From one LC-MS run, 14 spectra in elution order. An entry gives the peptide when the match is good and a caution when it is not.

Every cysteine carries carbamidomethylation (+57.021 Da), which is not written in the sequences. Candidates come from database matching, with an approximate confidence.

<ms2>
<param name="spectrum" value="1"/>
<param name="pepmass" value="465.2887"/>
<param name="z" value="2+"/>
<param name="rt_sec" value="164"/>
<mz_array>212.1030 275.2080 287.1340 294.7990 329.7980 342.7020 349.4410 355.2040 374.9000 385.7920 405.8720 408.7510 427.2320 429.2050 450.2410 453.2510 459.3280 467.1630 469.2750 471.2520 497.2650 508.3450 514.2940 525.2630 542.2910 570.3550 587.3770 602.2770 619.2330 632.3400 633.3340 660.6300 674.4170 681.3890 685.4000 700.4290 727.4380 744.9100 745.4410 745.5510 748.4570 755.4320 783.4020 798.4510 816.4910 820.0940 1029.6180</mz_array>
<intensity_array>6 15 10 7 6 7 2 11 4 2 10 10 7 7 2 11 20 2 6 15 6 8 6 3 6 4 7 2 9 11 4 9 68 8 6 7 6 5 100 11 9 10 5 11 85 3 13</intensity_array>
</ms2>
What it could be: {"IAASQALKK": "95%"}
Explained intensity: 46%
Backbone bonds with an ion: 6 of 8
Explained peaks: 275.2080 y2 | 459.3280 y4 | 587.3770 y5 | 674.4170 y6 | 816.4910 y8 | 408.7510 y8++ | 471.2520 b5 | 542.2910 b6 | 570.3550 y5-NH3 | 727.4380 y7-H2O | 453.2510 b5-H2O | 525.2630 b6-NH3 | 514.2940 a6 | 287.1340 int. ASQ

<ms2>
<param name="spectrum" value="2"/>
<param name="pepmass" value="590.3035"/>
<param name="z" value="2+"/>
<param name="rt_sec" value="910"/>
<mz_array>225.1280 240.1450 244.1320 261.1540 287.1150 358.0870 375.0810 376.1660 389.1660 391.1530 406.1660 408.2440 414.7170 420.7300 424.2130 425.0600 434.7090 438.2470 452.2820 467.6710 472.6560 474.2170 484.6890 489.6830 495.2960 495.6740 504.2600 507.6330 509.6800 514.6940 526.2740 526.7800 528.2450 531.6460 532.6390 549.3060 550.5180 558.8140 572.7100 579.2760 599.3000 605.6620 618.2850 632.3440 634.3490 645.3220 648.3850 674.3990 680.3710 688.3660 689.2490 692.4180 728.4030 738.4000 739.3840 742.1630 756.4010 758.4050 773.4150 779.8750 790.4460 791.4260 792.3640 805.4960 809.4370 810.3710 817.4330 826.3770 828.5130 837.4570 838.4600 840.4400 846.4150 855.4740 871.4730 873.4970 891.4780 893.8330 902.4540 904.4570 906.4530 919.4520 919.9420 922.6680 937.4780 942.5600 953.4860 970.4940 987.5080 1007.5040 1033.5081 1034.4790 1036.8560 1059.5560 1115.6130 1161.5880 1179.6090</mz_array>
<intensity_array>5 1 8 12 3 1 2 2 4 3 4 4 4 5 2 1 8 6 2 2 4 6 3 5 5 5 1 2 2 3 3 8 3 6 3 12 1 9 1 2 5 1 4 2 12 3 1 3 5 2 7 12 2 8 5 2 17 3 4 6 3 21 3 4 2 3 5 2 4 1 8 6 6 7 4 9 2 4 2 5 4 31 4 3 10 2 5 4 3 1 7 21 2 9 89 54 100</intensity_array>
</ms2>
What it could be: {"EIM[+15.9949]RPLYNK": "80%"}
Explained peaks: 261.1540 y2 | 424.2130 y3 | 634.3490 y5 | 790.4460 y6 | 937.4780 y7 | 756.4010 b6 | 919.4520 b7 | 1033.5081 b8 | 244.1320 y2-NH3 | 773.4150 y6-NH3 | 528.2450 b4-H2O | 738.4000 b6-H2O | 739.3840 b6-NH3 | 902.4540 b7-NH3 | 728.4030 a6 | 1179.6090 precursor

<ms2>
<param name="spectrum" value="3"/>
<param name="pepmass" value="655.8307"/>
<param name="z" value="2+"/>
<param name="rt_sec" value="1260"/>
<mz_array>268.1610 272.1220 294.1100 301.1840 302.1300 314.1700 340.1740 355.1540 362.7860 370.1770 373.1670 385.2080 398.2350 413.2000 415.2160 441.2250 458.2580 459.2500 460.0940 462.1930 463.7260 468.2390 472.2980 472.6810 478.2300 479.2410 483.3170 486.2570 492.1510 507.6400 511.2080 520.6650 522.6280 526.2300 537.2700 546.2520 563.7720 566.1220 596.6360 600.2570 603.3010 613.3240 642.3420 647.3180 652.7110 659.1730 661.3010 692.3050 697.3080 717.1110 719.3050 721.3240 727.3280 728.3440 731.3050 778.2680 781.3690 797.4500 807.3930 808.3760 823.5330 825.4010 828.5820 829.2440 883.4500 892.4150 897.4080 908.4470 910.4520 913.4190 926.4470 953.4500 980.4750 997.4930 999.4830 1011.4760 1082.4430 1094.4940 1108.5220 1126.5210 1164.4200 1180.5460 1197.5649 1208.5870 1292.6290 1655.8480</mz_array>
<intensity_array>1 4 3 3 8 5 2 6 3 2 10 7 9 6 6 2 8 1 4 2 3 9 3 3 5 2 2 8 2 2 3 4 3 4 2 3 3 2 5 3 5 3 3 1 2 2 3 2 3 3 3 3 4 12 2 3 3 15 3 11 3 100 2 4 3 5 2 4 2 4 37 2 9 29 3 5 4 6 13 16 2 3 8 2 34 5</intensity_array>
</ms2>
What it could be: unidentified

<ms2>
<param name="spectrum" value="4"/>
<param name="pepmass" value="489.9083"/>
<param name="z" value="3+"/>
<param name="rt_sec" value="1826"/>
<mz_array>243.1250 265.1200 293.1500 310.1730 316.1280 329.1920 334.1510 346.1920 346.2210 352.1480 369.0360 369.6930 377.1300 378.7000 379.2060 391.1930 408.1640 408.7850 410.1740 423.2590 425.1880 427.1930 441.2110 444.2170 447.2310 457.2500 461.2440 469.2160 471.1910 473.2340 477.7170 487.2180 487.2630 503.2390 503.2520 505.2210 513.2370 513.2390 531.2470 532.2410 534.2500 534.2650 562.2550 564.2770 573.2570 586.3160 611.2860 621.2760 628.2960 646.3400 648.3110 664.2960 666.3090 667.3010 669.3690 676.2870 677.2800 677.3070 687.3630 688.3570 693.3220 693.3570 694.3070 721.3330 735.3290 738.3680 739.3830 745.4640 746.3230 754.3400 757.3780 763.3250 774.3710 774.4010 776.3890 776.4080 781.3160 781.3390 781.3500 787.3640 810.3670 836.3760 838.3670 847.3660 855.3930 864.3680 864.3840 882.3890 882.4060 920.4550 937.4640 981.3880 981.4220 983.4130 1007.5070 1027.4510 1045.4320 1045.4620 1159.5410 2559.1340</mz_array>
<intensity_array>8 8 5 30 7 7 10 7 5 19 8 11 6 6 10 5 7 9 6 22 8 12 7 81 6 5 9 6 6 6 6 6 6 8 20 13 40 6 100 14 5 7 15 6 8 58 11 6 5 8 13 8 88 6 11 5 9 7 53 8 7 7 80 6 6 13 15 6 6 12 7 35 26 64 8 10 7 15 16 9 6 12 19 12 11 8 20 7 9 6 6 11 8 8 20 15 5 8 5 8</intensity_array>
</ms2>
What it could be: unknown

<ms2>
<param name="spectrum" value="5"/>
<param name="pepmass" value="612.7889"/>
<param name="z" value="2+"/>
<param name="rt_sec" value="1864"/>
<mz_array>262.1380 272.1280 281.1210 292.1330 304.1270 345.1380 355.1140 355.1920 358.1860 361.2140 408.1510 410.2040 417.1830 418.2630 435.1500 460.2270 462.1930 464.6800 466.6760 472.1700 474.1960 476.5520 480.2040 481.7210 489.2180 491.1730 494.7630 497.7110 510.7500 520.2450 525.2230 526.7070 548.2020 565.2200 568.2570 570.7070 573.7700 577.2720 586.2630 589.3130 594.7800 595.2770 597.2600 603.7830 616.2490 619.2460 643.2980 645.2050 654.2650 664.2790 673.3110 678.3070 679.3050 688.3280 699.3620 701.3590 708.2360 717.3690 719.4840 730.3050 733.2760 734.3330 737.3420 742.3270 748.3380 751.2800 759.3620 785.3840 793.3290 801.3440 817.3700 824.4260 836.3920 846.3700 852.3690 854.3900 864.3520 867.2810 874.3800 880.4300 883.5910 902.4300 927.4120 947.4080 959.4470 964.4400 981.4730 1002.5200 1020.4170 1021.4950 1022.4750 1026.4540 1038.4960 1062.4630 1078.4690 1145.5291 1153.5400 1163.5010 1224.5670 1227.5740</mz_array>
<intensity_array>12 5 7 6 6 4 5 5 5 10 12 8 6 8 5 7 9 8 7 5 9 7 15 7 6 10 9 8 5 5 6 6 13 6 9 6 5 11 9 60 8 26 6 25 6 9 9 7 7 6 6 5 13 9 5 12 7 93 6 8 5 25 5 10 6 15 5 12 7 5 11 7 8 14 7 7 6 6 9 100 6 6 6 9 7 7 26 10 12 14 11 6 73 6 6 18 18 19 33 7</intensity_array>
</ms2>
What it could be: not identified

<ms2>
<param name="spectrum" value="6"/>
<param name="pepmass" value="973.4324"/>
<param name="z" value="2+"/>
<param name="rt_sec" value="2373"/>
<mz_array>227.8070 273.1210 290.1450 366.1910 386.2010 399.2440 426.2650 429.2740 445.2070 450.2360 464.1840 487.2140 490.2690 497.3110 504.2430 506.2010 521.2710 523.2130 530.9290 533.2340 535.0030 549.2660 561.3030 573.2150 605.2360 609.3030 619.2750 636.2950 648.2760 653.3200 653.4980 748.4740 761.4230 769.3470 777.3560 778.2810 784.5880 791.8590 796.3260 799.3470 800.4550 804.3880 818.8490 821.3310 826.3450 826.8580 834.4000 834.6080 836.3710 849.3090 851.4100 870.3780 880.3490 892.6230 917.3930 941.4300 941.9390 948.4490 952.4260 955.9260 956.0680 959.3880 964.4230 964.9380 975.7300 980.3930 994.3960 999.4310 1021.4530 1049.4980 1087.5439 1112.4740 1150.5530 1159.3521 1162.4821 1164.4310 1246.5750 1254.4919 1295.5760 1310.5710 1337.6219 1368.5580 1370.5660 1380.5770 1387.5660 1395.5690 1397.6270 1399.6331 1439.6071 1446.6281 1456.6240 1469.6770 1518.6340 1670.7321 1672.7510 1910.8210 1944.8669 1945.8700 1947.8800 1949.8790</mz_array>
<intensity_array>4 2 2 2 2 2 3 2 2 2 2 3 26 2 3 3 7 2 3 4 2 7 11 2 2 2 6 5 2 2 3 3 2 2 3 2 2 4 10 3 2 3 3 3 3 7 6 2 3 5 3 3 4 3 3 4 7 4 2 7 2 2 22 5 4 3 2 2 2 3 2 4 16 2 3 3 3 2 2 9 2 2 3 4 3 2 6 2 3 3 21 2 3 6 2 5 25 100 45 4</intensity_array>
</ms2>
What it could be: unidentified

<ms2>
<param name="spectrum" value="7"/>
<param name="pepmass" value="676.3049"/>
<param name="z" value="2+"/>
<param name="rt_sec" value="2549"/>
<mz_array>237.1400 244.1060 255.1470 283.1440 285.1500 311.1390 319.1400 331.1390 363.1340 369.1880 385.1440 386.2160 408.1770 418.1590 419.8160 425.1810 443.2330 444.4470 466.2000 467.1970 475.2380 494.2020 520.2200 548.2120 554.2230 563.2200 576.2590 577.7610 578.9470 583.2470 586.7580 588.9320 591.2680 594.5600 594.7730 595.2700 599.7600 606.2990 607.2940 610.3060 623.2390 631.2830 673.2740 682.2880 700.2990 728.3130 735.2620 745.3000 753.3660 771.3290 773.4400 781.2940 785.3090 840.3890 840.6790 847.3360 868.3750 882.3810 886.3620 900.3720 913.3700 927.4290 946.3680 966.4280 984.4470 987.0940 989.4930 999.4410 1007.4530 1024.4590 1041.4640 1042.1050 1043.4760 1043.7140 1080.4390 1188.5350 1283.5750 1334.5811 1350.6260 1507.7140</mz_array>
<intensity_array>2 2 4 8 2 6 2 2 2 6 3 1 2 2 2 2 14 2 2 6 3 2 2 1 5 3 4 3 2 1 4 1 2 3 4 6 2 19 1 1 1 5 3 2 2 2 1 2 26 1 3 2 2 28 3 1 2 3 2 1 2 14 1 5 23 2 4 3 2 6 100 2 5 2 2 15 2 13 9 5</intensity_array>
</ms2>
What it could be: no peptide assigned

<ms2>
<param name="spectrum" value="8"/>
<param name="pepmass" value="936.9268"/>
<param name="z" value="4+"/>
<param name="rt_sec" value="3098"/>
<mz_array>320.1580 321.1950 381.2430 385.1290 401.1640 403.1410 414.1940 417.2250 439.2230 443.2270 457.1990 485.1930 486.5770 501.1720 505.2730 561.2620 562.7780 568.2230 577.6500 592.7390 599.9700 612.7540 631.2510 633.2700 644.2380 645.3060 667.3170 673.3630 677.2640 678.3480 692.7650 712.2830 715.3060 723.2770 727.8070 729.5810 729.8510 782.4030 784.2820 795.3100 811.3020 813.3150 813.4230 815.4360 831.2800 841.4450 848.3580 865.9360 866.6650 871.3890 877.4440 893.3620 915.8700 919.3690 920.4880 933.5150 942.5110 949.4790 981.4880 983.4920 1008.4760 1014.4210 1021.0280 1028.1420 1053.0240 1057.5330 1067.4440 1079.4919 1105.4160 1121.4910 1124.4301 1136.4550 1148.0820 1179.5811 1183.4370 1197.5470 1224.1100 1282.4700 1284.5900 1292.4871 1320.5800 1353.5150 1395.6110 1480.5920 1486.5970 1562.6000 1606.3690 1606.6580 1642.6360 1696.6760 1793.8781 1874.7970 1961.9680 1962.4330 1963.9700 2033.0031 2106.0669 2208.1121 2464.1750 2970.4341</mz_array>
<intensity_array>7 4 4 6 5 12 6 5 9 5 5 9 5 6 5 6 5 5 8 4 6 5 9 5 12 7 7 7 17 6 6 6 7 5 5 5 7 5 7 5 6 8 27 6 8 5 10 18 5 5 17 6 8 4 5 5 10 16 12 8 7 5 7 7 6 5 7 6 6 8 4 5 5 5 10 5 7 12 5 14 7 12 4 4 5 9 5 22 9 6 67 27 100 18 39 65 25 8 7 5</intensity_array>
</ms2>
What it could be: unassigned

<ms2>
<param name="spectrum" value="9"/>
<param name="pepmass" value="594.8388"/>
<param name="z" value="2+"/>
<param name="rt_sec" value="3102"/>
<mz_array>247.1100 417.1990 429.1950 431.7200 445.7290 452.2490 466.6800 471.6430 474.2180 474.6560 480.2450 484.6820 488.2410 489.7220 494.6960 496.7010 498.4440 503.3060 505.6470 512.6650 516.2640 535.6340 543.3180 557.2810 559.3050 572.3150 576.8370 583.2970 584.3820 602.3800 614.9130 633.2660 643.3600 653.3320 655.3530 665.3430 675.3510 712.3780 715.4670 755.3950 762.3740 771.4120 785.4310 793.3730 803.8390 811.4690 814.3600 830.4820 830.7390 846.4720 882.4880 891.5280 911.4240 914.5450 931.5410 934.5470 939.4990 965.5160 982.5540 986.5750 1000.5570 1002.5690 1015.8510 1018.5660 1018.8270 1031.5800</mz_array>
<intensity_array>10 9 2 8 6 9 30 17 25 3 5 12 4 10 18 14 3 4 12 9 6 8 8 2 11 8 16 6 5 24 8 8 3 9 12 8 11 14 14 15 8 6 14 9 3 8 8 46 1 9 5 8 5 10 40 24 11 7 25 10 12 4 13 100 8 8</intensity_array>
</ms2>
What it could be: not identified

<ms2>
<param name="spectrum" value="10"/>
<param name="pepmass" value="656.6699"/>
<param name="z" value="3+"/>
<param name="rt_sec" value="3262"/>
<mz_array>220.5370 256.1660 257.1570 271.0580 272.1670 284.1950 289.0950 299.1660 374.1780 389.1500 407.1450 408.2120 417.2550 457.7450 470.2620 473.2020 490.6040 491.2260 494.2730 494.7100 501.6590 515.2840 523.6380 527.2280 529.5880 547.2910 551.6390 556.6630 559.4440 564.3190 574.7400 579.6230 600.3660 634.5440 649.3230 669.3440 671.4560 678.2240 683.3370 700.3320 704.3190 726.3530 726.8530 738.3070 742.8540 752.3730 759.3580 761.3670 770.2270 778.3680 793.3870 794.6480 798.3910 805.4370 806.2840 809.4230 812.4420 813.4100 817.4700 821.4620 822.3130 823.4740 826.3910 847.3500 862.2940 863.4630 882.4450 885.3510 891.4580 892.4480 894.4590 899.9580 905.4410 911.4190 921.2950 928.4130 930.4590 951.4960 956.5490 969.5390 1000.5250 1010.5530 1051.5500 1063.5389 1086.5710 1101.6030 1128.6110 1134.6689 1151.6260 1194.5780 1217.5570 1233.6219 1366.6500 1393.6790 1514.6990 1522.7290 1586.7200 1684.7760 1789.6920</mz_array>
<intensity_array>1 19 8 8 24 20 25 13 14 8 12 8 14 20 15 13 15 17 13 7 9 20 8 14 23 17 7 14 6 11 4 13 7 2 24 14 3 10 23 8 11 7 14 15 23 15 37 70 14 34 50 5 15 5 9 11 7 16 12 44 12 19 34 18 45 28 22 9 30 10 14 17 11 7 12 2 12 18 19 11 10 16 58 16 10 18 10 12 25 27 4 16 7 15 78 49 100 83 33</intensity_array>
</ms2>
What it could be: {"LGLVAGCM[+15.9949]VTEGTVFRNK": "75%"}
Explained peaks: 417.2550 y3 | 564.3190 y4 | 821.4620 y7 | 1051.5500 y9 | 649.3230 y11++ | 1514.6990 y13 | 793.3870 y14++ | 1684.7760 y15 | 284.1950 b3 | 547.2910 y4-NH3 | 1393.6790 y12-CH4SO

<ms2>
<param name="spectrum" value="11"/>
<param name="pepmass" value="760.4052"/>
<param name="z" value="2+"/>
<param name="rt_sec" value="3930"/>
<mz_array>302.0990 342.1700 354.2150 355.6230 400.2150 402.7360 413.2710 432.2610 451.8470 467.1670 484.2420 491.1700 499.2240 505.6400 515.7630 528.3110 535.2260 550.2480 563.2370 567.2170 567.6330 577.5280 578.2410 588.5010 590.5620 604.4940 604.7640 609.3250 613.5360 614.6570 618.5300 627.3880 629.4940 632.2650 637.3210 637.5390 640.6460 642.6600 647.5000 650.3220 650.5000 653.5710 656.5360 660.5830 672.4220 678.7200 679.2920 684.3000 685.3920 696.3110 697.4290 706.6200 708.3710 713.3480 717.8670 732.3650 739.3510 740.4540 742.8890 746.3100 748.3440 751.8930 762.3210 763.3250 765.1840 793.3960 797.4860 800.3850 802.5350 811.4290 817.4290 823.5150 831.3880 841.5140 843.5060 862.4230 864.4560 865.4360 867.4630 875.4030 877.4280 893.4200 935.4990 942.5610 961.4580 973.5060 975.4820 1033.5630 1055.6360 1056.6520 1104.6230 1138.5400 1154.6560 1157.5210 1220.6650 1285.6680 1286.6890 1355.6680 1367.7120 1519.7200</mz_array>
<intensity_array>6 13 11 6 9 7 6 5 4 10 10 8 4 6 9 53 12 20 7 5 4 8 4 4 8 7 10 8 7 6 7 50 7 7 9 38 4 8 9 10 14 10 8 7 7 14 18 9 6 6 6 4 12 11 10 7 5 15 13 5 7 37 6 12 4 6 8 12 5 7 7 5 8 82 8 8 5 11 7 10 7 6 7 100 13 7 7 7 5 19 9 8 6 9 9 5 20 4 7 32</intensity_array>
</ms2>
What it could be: no reliable match

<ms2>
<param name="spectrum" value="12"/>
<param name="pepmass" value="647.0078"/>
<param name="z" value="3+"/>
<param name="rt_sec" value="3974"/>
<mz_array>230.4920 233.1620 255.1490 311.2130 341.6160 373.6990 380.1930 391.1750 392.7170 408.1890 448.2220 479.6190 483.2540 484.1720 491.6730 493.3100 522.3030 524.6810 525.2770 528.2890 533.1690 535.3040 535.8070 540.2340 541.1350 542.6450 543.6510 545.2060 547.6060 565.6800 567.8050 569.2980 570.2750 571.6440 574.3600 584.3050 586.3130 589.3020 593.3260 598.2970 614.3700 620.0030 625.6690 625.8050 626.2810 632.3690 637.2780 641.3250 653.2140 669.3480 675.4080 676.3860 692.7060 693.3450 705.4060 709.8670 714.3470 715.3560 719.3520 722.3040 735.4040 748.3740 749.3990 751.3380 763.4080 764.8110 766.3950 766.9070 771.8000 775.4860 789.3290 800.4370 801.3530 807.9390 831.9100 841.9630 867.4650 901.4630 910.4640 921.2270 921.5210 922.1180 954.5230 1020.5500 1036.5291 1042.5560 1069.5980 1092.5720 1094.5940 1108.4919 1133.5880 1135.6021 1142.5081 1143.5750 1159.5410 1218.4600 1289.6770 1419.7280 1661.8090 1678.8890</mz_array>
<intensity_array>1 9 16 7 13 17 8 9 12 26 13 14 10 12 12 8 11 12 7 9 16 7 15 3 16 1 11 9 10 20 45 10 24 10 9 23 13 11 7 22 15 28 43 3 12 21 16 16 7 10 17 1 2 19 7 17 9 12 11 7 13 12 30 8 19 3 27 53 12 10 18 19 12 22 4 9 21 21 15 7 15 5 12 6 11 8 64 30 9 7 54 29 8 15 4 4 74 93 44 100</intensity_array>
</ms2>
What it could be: {"M[+15.9949]LFLEGVPDM[+15.9949]VTRTGLK": "85%"}
Explained intensity: 27%
Backbone bonds with an ion: 9 of 16
Explained peaks: 574.3600 y5 | 675.4080 y6 | 921.5210 y8 | 1036.5291 y9 | 1133.5880 y10 | 1289.6770 y12 | 709.8670 y13++ | 766.3950 y14++ | 1678.8890 y15 | 408.1890 b3 | 1661.8090 b15-H2O | 831.9100 b15-NH3++ | 380.1930 a3 | 625.6690 precursor-CH4SO+++ | 641.3250 precursor-NH3+++

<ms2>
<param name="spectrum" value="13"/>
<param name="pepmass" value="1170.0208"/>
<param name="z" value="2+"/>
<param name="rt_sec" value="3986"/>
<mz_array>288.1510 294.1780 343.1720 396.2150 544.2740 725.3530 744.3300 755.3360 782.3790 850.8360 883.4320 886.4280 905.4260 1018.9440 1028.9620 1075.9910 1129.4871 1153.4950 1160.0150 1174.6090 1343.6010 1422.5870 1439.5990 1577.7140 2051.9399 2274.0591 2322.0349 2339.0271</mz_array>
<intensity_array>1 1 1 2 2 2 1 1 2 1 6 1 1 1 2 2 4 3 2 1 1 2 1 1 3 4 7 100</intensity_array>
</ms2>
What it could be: no confident match

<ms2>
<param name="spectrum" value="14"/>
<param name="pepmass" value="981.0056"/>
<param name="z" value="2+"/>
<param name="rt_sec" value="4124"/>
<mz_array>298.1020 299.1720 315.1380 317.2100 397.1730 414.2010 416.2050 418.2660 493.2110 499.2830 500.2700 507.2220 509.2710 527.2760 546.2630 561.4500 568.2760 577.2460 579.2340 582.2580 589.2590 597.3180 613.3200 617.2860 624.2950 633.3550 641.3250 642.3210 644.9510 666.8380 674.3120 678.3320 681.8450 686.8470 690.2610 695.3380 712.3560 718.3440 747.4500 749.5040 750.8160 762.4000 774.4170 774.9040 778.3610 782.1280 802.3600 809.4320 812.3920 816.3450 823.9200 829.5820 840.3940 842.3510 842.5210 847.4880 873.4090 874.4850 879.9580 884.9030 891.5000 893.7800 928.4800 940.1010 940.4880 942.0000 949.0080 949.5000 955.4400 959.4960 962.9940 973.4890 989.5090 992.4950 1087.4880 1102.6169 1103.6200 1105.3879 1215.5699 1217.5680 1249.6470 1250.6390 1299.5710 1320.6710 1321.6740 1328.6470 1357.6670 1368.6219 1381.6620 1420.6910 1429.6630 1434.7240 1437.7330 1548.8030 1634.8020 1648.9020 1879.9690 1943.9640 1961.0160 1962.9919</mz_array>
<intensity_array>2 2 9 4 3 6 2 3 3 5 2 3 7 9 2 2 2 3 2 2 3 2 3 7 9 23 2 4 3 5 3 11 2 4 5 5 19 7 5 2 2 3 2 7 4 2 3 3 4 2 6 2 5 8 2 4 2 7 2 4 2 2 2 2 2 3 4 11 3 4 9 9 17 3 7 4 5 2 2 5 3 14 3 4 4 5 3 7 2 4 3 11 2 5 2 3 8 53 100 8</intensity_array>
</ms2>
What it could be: not identified

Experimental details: Digestion enzyme: trypsin. Run on timsTOF Pro.